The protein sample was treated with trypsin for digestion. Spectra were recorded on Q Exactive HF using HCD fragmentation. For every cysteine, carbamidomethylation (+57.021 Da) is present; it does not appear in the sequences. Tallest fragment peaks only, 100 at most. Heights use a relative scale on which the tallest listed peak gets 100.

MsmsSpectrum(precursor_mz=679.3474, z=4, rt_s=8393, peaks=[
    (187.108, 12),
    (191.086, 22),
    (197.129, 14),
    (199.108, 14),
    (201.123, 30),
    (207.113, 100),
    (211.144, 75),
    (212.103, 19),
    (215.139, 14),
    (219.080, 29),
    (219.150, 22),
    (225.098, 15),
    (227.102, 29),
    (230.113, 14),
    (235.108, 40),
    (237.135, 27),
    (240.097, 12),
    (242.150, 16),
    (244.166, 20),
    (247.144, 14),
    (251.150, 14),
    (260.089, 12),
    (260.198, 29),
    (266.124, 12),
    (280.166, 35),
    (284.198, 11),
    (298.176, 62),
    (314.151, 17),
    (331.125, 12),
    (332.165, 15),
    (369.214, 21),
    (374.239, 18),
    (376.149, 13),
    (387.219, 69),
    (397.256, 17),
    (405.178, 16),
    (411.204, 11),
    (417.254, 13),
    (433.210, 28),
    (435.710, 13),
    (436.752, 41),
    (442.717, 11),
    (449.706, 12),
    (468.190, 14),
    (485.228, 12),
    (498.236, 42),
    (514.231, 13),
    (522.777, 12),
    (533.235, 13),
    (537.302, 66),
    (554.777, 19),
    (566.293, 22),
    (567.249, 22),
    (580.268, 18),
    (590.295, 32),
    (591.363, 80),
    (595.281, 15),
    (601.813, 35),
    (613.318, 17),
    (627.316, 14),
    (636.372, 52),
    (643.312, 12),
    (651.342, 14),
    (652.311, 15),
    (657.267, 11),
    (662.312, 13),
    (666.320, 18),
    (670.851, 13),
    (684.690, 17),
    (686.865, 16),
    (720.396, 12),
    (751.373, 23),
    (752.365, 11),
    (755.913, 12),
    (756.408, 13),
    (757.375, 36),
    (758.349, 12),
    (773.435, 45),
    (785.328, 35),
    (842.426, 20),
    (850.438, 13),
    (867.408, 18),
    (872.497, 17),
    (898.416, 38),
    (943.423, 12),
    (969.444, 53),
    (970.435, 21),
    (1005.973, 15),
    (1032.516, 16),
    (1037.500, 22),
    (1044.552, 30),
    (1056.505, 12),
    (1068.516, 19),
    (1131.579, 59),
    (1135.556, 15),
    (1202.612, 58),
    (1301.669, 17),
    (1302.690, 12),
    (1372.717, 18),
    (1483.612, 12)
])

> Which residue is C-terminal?
Lysine, i.e. K.

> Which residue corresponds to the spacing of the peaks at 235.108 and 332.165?
Gap of 97.057 observed, consistent with residue mass 97.053 for proline (P).

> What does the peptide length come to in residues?
The peptide is 25 residues long.

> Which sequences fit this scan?
  FSPISMVDSHQLAVASGDVHVYNIK: 0.99

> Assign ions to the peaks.
260.20 (y2 +IK); 374.24 (y3 +N); 537.30 (y4 +Y); 636.37 (y5 +V); 773.44 (y6 +H); 387.22 (y6^2); 872.50 (y7 +V); 436.75 (y7^2); 1044.55 (y9 +GD); 522.78 (y9^2); 1131.58 (y10 +S); 566.29 (y10^2); 1202.61 (y11 +A); 601.81 (y11^2); 1301.67 (y12 +V); 651.34 (y12^2); 1372.72 (y13 +A); 686.87 (y13^2); 613.32 (y17^3); 684.69 (y19^3 +VD); 1135.56 (y21^2 +SM); 757.38 (y21^3); 235.11 (b2 +FS); 332.17 (b3 +P); 756.41 (y6-17); 314.15 (b3-18); 207.11 (a2); 242.15 (int(AVA)); 260.09 (int(SGD)); 280.17 (int(SPI-18)); 284.20 (int(LAV)); 298.18 (int(SPI)); 331.13 (int(ASGD)); 643.31 (int(PISMVD))